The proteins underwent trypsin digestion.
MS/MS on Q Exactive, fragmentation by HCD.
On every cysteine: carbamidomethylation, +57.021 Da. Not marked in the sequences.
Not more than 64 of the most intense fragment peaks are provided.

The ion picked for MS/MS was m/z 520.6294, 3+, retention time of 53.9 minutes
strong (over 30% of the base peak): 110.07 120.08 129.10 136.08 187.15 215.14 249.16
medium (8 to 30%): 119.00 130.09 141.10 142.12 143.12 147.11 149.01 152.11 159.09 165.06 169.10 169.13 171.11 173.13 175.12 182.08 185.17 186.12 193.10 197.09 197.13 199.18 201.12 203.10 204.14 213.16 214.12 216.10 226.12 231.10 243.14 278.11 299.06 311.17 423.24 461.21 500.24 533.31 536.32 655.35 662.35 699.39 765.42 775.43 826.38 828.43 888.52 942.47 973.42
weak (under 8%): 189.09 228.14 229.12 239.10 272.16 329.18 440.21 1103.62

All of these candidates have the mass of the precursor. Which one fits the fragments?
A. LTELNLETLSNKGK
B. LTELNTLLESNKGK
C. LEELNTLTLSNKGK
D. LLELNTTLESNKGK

LTELNTLLESNKGK, labeled B. Ion matches (b and y): 5 for A, 8 for B, 4 for C and 5 for D.

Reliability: 99%
Annotation:
147.11  y1
204.14  y2
533.31  y5
662.35  y6
775.43  y7
888.52  y8
1103.62  y10
215.14  b2
129.10  y1-H2O
130.09  y1-NH3
186.12  y2-H2O
197.13  b2-H2O
187.15  a2
311.17  internal-LNT-H2O
329.18  internal-LNT
Likely interfering peptide: VNEYLTFR (2+), giving y1 175.12, b2 214.12, y3 423.24, y4 536.32, y5 699.39, y6 828.43, y7 942.47